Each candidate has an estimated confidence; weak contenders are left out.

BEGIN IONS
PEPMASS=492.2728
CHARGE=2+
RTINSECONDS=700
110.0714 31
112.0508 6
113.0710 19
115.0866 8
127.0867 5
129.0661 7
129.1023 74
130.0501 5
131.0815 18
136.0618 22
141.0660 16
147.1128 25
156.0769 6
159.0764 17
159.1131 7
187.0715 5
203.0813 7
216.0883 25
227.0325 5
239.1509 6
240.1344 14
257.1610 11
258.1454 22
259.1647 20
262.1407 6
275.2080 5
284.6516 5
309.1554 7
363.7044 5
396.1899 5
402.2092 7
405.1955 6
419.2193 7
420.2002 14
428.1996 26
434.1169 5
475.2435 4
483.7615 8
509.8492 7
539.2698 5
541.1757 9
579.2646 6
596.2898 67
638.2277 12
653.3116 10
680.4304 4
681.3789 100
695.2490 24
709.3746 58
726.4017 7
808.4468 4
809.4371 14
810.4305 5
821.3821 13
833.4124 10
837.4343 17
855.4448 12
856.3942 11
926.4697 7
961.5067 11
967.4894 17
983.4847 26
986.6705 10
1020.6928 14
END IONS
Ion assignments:
147.1128  y1 +K
159.0764  b2 +AS
402.2092  b4 +SR
539.2698  b5 +H
596.2898  b6 +G
709.3746  b7 +I
837.4343  b8 +Q
419.2193  b8++
129.1023  y1-H2O
257.1610  y2-H2O
258.1454  y2-NH3
808.4468  y7-NH3
141.0660  b2-H2O
579.2646  b6-NH3
131.0815  a2
681.3789  a7
809.4371  a8
483.7615  p-NH3++
110.0714  immonium H
Peptide: ASSRHGIQK [secure]
PTMs: none; Formula: C40H70N16O13; Calculated mass: 982.5308 Da; Mass error: +0.2 ppm; Protein: Sp110 nuclear body protein (SP110, Q9HB58); Residues: 302-310; Taxon: Homo sapiens; Precursor neutral mass: 982.531 Da

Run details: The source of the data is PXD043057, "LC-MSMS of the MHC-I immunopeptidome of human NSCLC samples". Biological source: Homo sapiens. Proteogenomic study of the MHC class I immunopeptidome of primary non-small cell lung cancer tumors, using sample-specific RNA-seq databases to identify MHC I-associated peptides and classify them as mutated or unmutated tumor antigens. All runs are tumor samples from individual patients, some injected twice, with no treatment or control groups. Experimental condition: material: lung tumor tissue; clinical group: non-small cell lung carcinoma; extract: MHC class I immunoprecipitation (W6/32), eluted peptides. The peptides under study were measured in the absence of a protease digestion step. Instrument | orbitrap.